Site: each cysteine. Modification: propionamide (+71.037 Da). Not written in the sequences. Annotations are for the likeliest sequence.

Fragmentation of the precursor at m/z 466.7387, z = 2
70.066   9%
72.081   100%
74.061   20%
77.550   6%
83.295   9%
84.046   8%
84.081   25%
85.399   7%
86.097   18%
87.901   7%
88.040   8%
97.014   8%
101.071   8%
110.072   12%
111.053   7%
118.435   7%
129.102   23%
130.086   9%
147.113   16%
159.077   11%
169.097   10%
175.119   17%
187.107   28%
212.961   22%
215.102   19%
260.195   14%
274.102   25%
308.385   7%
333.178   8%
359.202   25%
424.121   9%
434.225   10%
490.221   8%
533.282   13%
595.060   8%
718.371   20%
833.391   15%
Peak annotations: 72.081 [immonium V], 74.061 [immonium T], 84.046 [immonium E-H2O], 84.081 [immonium K-NH3], 88.040 [immonium D], 101.071 [immonium Q], 129.102 [y1-H2O], 130.086 [y1-NH3], 147.113 [y1], 159.077 [int. TG], 187.107 [a2], 215.102 [b2], 333.178 [y3], 434.225 [y4], 533.282 [y5], 718.371 [y7], 833.391 [y8]
Match: VDGQVTGEK
How sure: 0.99
Modifications: none; Formula: C38H65N11O16; Intensity explained: 59%; Backbone bonds with an ion: 6 of 8; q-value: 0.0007; Species: Bos taurus

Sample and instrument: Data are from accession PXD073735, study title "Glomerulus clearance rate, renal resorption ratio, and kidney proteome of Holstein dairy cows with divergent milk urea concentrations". Sample origin: Bos taurus. Experimental condition: strain: German Holstein; material: kidney cortex and medulla; medium: total mixed ration, 15% crude protein. Protein cleavage by trypsin. These spectra were measured on Q Exactive HF.